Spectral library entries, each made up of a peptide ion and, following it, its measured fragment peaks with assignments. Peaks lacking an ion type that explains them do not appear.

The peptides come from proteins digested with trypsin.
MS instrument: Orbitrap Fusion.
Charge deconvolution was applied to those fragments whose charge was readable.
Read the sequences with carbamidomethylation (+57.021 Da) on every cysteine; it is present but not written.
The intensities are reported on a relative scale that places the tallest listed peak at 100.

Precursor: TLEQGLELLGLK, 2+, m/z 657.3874
101.071:9 [Q immonium]
102.055:5 [E immonium]
129.102:7 [y1-H2O]
130.085:4 [y1-NH3]
147.113:7 [y1]
187.144:100 [a2]
215.140:42 [b2]
243.135:5 [int(LE)]
300.156:3 [int(GLE)]
317.220:7 [y3]
344.178:3 [b3]
430.300:8 [y4]
543.383:8 [y5]
672.427:8 [y6]
842.535:34 [y8]
953.556:6 [y9-NH3]
970.582:7 [y9]
1099.614:14 [y10]
Estimated probability: 99%

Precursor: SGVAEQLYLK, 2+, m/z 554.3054
101.072:7 [Q immonium]
102.055:11 [E immonium]
117.066:8 [a2]
129.103:57 [y1-H2O]
130.086:23 [y1-NH3]
136.076:34 [Y immonium]
145.061:26 [b2]
147.113:44 [y1]
216.135:8 [a3]
244.129:57 [b3]
260.196:16 [y2]
329.145:21 [int(AEQ)]
405.214:19 [int(QLY)]
423.258:35 [y3]
442.228:18 [int(AEQL)]
536.340:10 [y4]
664.406:13 [y5]
793.442:25 [y6]
864.480:100 [y7]
Estimated probability: 99%